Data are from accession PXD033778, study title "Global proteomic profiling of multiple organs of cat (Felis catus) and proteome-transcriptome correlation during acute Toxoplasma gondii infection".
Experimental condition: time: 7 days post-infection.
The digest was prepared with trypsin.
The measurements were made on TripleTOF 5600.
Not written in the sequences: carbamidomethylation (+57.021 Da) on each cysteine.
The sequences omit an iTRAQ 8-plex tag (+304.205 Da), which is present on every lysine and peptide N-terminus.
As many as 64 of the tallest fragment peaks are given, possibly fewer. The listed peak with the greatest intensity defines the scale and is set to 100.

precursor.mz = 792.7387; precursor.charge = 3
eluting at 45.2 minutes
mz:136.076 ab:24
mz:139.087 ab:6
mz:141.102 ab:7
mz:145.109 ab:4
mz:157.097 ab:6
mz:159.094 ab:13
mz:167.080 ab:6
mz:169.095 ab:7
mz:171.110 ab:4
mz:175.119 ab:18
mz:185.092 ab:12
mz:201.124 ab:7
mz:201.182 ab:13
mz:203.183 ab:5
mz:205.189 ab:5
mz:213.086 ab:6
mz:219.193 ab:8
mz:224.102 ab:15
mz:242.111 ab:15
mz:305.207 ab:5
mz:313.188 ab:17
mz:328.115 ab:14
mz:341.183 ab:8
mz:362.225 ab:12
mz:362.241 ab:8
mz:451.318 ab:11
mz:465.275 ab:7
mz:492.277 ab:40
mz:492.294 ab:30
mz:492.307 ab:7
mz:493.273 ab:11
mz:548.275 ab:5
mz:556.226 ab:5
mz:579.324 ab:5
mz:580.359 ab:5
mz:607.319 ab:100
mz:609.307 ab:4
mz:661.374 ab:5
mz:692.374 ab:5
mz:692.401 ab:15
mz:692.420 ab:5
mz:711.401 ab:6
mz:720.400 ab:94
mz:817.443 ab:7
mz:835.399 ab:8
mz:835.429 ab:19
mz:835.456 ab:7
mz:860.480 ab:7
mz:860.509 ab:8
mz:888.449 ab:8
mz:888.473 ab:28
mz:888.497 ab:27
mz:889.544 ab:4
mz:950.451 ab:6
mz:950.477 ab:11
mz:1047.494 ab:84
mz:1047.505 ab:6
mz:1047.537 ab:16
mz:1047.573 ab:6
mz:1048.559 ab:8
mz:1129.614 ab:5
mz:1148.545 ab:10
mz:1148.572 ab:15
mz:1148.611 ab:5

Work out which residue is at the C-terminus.
R, that is, arginine.

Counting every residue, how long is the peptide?
20 residues.

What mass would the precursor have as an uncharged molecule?
With 1.00728 as the proton mass, (m/z − 1.00728) × 3 = 2375.194 Da.

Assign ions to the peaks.
175.119 y(1); 224.102 int. PSG-18; 242.111 int. PSG; 328.115 int. PDD; 341.183 int. PSGV; 362.241 b(1); 465.275 a(2); 492.294 y(4); 493.273 b(2); 556.226 int. PDDLD; 579.324 a(3); 607.319 b(3); 692.401 a(4); 720.400 b(4); 817.443 b(5); 835.429 y(7); 888.497 b(6); 950.451 y(8); 1047.505 y(9); 1129.614 b(9); 1148.545 y(10)

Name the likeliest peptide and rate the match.
GMNLPAPSGVTPDDLDAFVR [secure]

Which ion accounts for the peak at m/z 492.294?
The ion y(4) gives the peak at m/z 492.294; it corresponds to the last 4 residues (AFVR), charge 1+.

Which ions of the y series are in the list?
y1, y4, y7, y8, y9 and y10.

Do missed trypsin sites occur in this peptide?
Missed sites: 0.

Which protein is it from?
C2 domain-containing protein (CC2D1B, A0ABI7YW08), residues 709 to 728.